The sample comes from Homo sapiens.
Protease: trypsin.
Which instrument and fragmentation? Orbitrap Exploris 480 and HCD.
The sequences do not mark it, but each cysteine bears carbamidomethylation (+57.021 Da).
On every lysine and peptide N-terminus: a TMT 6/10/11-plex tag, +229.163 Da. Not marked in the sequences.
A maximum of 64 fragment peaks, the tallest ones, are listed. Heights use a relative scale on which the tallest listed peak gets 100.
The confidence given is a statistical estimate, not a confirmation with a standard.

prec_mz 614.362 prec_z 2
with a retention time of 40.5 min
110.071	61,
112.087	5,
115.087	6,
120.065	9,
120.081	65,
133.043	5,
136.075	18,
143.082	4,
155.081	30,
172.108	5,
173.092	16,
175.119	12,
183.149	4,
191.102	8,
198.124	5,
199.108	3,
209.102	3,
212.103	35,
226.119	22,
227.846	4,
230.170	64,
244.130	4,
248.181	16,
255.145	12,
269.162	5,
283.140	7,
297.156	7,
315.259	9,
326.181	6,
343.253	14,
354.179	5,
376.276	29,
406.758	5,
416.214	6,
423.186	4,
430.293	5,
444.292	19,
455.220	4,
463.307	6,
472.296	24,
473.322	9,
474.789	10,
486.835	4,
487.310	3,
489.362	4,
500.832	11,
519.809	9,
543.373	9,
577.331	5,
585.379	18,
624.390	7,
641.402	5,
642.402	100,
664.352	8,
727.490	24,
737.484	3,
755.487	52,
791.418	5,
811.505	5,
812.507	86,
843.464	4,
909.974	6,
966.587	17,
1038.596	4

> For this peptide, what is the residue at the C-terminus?
Threonine (T)

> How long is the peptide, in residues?
It contains 11 residues.

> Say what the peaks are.
y1: 120.065
y2: 191.102
y5: 416.214
b1: 343.253
b2: 472.296
b3: 585.379
b4: 642.402
b5: 755.487
b6: 812.507
b8: 966.587
y2-H2O: 173.092
y3-H2O: 244.130
y6-H2O: 455.220
b4-H2O: 624.390
a1: 315.259
a5: 727.490
internal GPG: 212.103
internal PGA: 226.119
internal GPGA: 283.140
internal PGAA: 297.156
whole tag: 230.170

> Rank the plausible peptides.
LELGIGPGAAT
Certainty: very high, 99%
Not ruled out: nothing close

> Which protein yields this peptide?
Agrin (AGRN, O00468), residues 1530 to 1540.

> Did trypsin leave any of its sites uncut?
Missed cleavages: none.